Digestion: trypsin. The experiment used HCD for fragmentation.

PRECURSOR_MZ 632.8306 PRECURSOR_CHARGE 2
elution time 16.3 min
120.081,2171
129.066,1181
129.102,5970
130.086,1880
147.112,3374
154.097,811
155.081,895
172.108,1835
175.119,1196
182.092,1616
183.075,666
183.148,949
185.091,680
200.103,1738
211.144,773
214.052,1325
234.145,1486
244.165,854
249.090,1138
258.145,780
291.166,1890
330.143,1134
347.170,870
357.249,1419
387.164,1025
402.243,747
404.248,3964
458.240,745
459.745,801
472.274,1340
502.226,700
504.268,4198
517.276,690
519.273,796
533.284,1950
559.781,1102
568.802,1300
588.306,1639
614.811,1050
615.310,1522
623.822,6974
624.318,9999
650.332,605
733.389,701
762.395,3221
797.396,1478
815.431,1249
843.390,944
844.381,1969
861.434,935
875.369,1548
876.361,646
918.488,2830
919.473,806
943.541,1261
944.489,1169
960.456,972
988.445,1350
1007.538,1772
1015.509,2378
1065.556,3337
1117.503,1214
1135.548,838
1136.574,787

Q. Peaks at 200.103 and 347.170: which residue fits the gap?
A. gap=147.067; residue=phenylalanine (F); residue mass=147.068

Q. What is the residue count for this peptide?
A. Its length is 12 residues.

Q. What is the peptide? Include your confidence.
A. {"QAFGVKDDIGSK": "very high"}

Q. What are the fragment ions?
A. 120.08 = imm. F; 129.10 = y1-18; 130.09 = y1-17; 147.11 = y1; 172.11 = a2; 182.09 = b2-18; 183.08 = b2-17; 200.10 = b2; 234.15 = y2; 258.15 = internal-IGS; 291.17 = y3; 330.14 = b3-17; 347.17 = b3; 387.16 = b4-17; 404.25 = y4; 459.75 = y9(2+); 519.27 = y5; 533.28 = y10(2+); 559.78 = b11(2+); 568.80 = y11(2+); 623.82 = precursor-18(2+); 624.32 = precursor-17(2+); 762.40 = y7; 843.39 = b8-18; 844.38 = b8-17; 918.49 = y9; 1065.56 = y10; 1136.57 = y11

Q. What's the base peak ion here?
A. Identity of m/z 624.318: precursor-17(2+) - the whole peptide after loss of ammonia.

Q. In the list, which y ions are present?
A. y1, y2, y3, y4, y5, y7, y9, y10 and y11.

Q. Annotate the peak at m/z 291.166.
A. The ion y3 gives the peak at m/z 291.166; it corresponds to the last 3 residues (GSK), charge 1+.